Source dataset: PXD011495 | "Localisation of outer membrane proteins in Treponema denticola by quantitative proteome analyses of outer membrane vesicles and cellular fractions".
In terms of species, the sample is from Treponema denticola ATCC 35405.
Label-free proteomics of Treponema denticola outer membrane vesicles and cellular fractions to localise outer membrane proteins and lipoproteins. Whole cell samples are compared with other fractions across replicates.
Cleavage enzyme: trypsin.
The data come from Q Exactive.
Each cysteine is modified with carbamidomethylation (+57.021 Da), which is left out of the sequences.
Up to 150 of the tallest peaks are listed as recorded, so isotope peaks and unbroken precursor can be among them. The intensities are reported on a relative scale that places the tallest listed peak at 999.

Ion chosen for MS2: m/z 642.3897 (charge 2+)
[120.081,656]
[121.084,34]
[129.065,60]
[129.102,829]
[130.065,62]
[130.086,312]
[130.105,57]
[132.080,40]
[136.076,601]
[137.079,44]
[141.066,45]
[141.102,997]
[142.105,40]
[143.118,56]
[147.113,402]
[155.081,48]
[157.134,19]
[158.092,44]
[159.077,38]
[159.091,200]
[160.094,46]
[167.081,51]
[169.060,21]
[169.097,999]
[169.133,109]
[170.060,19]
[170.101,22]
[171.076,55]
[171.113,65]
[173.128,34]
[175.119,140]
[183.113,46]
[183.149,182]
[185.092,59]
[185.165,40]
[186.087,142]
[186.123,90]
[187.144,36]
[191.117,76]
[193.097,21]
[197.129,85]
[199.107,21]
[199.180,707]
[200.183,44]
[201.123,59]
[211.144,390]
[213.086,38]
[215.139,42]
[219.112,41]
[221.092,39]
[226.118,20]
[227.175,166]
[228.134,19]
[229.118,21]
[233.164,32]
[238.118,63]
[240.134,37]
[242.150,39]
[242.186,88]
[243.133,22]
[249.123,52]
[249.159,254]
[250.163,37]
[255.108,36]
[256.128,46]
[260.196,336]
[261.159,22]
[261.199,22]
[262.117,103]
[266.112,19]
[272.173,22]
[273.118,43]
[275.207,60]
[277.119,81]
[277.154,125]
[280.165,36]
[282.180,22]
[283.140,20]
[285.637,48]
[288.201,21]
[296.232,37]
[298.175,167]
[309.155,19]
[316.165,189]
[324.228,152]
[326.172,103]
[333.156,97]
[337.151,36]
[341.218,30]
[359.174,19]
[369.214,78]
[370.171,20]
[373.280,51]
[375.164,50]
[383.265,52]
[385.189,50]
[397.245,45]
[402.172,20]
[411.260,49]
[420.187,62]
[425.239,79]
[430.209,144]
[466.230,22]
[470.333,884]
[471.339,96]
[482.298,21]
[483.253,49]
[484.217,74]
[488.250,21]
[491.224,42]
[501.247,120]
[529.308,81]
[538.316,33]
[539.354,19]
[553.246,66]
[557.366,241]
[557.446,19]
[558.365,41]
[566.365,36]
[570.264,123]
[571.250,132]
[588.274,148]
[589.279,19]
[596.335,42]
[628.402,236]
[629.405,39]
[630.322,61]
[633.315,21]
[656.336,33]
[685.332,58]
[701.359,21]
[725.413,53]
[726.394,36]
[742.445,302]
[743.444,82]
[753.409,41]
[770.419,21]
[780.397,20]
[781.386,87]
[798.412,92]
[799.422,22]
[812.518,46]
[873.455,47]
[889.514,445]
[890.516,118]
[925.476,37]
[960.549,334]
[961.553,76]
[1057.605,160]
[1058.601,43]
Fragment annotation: imm. F (120.081), imm. F isotope (121.084), y1-H2O (129.102), y1-NH3 (130.086), y1-H2O isotope (130.105), y1 (147.113), a2 (199.180), a2 isotope (200.183), b2 (227.175), internal ASP-H2O (238.118), y2-H2O (242.186), internal NAS-H2O (255.108), internal ASP (256.128), y2 (260.196), y2 isotope (261.199), internal NAS (273.118), internal SPL-H2O (280.165), internal LPA (282.180), a3 (296.232), internal SPL (298.175), internal PAF (316.165), b3 (324.228), internal AFN (333.156), internal ASPL (369.214), internal NASP (370.171), y3 (373.280), internal SPLI (411.260), internal FNAS (420.187), internal PAFN (430.209), y4 (470.333), y4 isotope (471.339), internal PAFNA (501.247), y10++ (529.308), y5-H2O (539.354), y5 (557.366), y5 isotope (558.365), internal PAFNAS (588.274), internal PAFNAS isotope (589.279), y6 (628.402), y6 isotope (629.405), y7-NH3 (725.413), y7 (742.445), y7 isotope (743.444), y8 (889.514), y8 isotope (890.516), y9 (960.549), y9 isotope (961.553), y10 (1057.605), y10 isotope (1058.601)
Possible identities:
#1 ILPAFNASPLIK (0.99)
Modifications: none; Formula: C62H102N14O15; Monoisotopic mass: 1282.7649 Da; Matched intensity: 51%; Bonds covered: 10 of 11; Species: Treponema denticola